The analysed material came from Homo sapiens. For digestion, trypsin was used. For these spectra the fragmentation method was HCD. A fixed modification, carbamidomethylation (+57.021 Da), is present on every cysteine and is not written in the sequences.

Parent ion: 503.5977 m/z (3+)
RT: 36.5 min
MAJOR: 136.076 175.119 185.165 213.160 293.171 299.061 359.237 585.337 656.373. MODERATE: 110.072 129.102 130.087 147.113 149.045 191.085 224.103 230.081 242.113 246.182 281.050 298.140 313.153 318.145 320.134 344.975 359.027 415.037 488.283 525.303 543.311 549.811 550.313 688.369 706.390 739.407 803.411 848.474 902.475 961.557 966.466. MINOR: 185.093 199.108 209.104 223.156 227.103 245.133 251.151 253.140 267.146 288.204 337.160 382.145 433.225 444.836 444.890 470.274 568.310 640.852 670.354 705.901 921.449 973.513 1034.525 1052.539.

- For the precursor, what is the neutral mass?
  With 1.00728 as the proton mass, (m/z − 1.00728) × 3 = 1507.771 Da.

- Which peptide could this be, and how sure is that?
  IVGTTAYM[+15.9949]APEALR
How sure: 99%

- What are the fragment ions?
  m/z 175.119: y(1)
m/z 288.204: y(2)
m/z 359.237: y(3)
m/z 488.283: y(4)
m/z 585.337: y(5)
m/z 293.171: y(5)(2+)
m/z 656.373: y(6)
m/z 803.411: y(7)
m/z 966.466: y(8)
m/z 213.160: b(2)
m/z 543.311: b(6)
m/z 470.274: y(4)-H2O
m/z 568.310: y(5)-NH3
m/z 739.407: y(7)-CH4SO
m/z 902.475: y(8)-CH4SO
m/z 973.513: y(9)-CH4SO
m/z 525.303: b(6)-H2O
m/z 688.369: b(7)-H2O
m/z 185.165: a(2)
m/z 199.108: internal PE-CO
m/z 227.103: internal PE
m/z 298.140: internal APE
m/z 382.145: internal AYM[+15.9949]
m/z 136.076: Imm-Y

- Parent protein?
  Interleukin-1 receptor-associated kinase 4 (IRAK4, Q9NWZ3), residues 348 to 361.

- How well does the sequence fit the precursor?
  Theoretical m/z = 503.5974, thus error = +0.5 ppm.

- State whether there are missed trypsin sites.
  It has none.

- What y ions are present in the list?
  y1, y2, y3, y4, y5, y6, y7 and y8.